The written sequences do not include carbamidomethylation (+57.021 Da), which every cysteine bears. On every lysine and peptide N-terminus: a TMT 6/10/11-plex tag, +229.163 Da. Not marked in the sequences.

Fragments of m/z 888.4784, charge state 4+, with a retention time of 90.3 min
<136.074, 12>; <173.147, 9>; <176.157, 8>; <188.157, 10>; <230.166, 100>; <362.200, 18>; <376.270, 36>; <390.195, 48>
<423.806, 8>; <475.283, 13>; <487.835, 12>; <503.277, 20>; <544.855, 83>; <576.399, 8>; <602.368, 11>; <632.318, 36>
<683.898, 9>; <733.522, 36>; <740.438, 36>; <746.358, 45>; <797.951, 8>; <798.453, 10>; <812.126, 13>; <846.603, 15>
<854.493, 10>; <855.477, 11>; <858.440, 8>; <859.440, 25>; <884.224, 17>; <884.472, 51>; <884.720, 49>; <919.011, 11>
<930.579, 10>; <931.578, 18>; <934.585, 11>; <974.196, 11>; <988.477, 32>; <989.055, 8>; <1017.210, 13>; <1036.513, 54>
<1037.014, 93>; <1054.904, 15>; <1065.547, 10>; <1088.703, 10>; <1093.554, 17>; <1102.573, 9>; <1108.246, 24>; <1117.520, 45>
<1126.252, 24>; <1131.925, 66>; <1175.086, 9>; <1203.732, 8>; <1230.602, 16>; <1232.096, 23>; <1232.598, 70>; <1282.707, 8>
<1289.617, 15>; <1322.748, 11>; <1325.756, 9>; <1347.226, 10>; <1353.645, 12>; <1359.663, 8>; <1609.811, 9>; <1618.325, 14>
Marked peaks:
136.07	imm Y
230.17	intact tag
362.20	a1
376.27	y1
390.20	b1
423.81	y3++
475.28	a2
487.84	y4++
503.28	b2
544.86	y5++
602.37	y6++
632.32	b3
683.90	y7++
733.52	y2
740.44	y8++
746.36	b4
797.95	y9++
798.45	y9++ isotope
812.13	y16+++
846.60	y3
854.49	y10++
859.44	b5
884.22	parent-NH3++++
884.47	parent-NH3++++ isotope
884.72	parent-NH3++++ 2nd isotope
919.01	y11++
988.48	b6
1036.51	b15++
1037.01	b15++ isotope
1088.70	y5
1117.52	b7
1203.73	y6
1230.60	b8
1232.10	b18++
Best match: CIENLEELQSLRELDLYDNQIKK
Posterior probability: 0.99
Could also be: none
Mods: only the fixed ones
Elemental formula: C147[13C]12H263N36[15N]3O49S
Monoisotopic mass: 3549.9321 Da
Explained intensity: 69%
Bonds covered: 19 of 22
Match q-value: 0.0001
Observed mass: 3549.884 Da
Order not shown by the fragments: Q9-R12

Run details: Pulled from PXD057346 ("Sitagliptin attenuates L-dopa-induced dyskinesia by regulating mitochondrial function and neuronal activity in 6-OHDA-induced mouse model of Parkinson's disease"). Derived from Mus musculus. Conditions of this sample: run type: fraction series; material: striatum; mixed conditions: vehicle + L-dopa and sitagliptin + L-dopa; fraction: fraction 01. Proteins were proteolysed with trypsin. Spectra from Orbitrap Exploris 240, fragmentation method HCD.